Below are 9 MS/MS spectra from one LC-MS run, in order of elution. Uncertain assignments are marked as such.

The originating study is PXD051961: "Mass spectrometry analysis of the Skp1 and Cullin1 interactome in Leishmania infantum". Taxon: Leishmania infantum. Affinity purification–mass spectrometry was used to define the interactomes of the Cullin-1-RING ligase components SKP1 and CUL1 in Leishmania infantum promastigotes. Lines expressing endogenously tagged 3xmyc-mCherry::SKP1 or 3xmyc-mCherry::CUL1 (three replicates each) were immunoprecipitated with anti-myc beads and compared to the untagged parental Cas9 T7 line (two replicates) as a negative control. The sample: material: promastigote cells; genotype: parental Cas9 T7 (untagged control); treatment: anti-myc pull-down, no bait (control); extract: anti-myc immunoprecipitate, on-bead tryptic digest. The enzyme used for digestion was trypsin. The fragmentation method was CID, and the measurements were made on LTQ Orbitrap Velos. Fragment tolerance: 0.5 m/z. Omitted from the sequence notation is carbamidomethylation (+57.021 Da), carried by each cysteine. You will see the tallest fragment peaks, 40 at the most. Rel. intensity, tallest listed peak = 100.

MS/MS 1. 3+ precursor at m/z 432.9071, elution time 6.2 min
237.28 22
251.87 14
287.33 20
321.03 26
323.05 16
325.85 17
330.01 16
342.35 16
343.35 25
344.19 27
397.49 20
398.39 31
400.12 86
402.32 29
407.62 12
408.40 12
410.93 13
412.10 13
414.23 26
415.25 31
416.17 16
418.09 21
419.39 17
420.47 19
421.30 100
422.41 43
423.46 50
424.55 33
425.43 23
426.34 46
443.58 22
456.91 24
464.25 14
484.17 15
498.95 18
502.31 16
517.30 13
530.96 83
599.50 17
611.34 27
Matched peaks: [(611.34, "y5"), (398.39, "y7 2+"), (530.96, "y10 2+"), (599.50, "y11 2+"), (400.12, "y11 3+"), (237.28, "b2"), (251.87, "b5 2+"), (287.33, "b6 2+"), (502.31, "b5 or y9 2+")]
Interpretation: VHGAHAIYTTVK
How sure: toss-up, 40%
Runners-up: none

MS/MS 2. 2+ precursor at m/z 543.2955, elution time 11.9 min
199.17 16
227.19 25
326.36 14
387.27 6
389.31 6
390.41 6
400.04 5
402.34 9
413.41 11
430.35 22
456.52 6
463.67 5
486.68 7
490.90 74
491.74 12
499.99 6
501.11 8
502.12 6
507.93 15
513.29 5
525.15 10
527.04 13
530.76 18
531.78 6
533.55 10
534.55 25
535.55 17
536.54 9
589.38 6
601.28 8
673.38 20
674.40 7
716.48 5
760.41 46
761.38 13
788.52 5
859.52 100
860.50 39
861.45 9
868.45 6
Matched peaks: [(673.38, "y6"), (760.41, "y7"), (859.52, "y8"), (430.35, "y8 2+"), (227.19, "b2"), (326.36, "b3"), (413.41, "b4"), (868.45, "b8"), (199.17, "a2"), (534.55, "parent-H2O 2+"), (674.40, "y6 isotope"), (761.38, "y7 isotope"), (860.50, "y8 isotope")]
Interpretation: IIVSPDQDAK
How sure: very likely, 85%
Runners-up: none

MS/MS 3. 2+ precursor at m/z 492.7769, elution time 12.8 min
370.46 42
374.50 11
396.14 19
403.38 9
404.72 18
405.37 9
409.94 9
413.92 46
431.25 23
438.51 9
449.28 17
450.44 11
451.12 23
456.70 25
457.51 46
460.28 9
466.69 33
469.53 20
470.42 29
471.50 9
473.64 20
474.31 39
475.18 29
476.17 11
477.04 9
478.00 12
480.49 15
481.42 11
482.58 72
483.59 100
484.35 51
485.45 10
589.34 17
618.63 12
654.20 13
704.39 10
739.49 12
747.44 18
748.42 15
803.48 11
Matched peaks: [(739.49, "y7"), (370.46, "y7 2+"), (413.92, "y8 2+"), (449.28, "y9 2+"), (483.59, "parent-H2O 2+")]
Interpretation: SASPSALPVR
How sure: long shot, 35%
Runners-up: none

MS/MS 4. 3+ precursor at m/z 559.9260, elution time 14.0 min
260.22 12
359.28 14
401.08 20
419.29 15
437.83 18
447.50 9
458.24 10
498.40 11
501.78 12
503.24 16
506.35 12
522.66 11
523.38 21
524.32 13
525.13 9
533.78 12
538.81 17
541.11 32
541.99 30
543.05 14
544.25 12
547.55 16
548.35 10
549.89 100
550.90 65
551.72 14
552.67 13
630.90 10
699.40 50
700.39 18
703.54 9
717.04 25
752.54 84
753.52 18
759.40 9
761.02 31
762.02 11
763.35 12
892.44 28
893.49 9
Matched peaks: nothing assigned
Interpretation: unassigned

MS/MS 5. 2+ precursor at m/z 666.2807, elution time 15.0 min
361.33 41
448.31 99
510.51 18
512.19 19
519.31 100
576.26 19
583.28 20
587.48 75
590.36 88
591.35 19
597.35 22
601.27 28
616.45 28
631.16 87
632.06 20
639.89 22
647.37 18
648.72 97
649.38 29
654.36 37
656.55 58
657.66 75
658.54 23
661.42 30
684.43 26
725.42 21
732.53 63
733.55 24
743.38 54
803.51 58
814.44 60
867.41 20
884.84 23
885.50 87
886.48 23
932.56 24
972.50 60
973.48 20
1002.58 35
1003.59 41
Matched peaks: [(519.31, "y4"), (576.26, "y5"), (657.66, "parent-H2O 2+")]
Interpretation: YMQGEFGSCPR
How sure: toss-up, 45%
Runners-up: none

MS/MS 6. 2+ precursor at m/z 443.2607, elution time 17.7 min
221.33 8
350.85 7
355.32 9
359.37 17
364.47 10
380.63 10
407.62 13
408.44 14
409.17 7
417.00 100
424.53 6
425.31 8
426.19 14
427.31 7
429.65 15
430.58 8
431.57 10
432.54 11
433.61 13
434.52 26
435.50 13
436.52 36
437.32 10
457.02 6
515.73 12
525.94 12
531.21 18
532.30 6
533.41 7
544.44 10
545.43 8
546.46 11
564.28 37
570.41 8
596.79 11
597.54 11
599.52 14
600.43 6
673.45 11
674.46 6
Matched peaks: [(531.21, "y5"), (355.32, "b4"), (434.52, "parent-H2O 2+"), (532.30, "y5 isotope")]
Interpretation: LAAVVDAAR
How sure: toss-up, 40%
Runners-up: none

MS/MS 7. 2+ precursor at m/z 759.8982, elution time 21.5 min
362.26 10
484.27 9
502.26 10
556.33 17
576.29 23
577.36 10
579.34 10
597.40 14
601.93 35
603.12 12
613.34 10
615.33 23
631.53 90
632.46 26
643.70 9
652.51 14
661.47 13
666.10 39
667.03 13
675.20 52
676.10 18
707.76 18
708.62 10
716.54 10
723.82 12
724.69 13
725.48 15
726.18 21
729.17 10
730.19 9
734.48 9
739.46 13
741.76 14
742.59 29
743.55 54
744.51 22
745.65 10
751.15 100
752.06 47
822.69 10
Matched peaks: [(362.26, "y3"), (576.29, "y5"), (631.53, "y11 2+"), (675.20, "y6 or y12 2+"), (751.15, "parent-H2O 2+"), (577.36, "y5 isotope")]
Interpretation: IGSPNNNFVTLTNK
How sure: toss-up, 40%
Runners-up: none

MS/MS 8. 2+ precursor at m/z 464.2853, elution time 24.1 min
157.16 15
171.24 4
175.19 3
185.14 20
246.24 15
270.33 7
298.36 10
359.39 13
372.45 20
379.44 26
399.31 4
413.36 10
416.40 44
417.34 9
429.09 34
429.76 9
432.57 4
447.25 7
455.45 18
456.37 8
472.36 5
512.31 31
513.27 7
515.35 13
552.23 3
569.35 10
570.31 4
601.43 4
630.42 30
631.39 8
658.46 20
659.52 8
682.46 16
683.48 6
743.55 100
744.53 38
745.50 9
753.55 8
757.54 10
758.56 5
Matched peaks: [(175.19, "y1"), (246.24, "y2"), (359.39, "y3"), (416.40, "y4"), (515.35, "y5"), (630.42, "y6"), (743.55, "y7"), (372.45, "y7 2+"), (429.09, "y8 2+"), (185.14, "b2"), (298.36, "b3"), (413.36, "b4"), (512.31, "b5"), (569.35, "b6"), (682.46, "b7"), (753.55, "b8"), (399.31, "y4-NH3"), (270.33, "a3"), (157.16, "a2 or y1-H2O"), (455.45, "parent-H2O 2+"), (417.34, "y4 isotope"), (513.27, "b5 isotope"), (570.31, "b6 isotope"), (631.39, "y6 isotope"), (683.48, "b7 isotope"), (744.53, "y7 isotope")]
Interpretation: AILDVGLAR
How sure: near certain, 99%
Runners-up: none

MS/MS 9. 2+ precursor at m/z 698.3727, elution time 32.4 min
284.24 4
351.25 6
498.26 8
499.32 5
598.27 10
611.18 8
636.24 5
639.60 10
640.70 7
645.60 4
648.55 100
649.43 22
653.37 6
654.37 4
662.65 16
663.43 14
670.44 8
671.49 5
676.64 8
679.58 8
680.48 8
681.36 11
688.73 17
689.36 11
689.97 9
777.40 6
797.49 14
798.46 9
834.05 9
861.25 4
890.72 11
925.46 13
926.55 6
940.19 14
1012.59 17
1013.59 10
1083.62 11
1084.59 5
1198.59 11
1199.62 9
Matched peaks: [(611.18, "y4"), (797.49, "y6"), (284.24, "a3"), (689.36, "parent-H2O 2+"), (798.46, "y6 isotope")]
Interpretation: LPTADTSVLWHR
How sure: likely, 75%
Runners-up: none